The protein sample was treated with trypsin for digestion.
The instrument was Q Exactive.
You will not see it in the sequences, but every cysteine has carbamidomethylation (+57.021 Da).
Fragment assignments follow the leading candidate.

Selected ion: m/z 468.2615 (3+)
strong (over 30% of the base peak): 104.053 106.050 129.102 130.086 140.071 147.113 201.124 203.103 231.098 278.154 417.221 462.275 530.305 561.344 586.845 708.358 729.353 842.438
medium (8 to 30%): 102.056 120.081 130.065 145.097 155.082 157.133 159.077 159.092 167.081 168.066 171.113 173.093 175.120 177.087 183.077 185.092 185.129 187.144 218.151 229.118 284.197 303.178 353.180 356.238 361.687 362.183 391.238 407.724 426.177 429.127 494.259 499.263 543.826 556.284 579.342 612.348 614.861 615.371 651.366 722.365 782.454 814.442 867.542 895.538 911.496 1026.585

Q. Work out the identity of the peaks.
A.
- 147.113: y(1)
- 278.154: y(2)
- 391.238: y(3)
- 462.275: y(4)
- 561.344: y(5)
- 530.305: y(9)++
- 586.845: y(10)++
- 651.366: y(11)++
- 231.098: b(2)
- 729.353: b(6)
- 842.438: b(7)
- 129.102: y(1)-H2O
- 130.086: y(1)-NH3
- 203.103: a(2)
- 814.442: a(7)
- 157.133: int AL-CO
- 171.113: int VA
- 185.129: int AL
- 284.197: int LVA
- 499.263: int LRDN
- 102.056: E immonium
- 104.053: M immonium

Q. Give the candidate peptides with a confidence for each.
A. TELRDNLVALMK
Confidence in the match: firm
Not ruled out: none in contention

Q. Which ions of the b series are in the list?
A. b2, b6 and b7.

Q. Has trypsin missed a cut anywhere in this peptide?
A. 1, C-terminal to R4.

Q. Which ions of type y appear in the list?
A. y1, y2, y3, y4, y5, y9, y10 and y11.